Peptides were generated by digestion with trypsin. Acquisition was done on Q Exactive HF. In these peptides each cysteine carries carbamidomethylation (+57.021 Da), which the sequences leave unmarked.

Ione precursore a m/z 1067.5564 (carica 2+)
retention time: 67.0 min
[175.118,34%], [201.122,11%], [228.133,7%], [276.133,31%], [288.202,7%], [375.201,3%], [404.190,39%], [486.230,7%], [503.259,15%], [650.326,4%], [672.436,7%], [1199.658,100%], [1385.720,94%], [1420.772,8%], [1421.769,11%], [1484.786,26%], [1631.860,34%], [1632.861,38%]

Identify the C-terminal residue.
The residue is arginine (R).

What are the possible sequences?
FQQVFVGEPSVEDTVAILR (confidence 0.90)

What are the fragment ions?
175.118 = y1, 201.122 = int TV, 228.133 = int QV, 276.133 = b2, 288.202 = y2, 375.201 = int QVF, 404.190 = b3, 486.230 = b4-NH3, 503.259 = b4, 650.326 = b5, 672.436 = y6, 1199.658 = y11, 1385.720 = y13, 1484.786 = y14, 1631.860 = y15, 1632.861 = y15 M+1

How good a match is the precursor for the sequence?
Theoretical m/z 1067.5626; mass error -5.8 ppm.

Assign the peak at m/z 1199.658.
m/z 1199.658 represents y11, namely the last 11 residues (PSVEDTVAILR), charge 1+.

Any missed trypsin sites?
There are none.

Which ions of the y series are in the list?
y1, y2, y6, y11, y13, y14 and y15.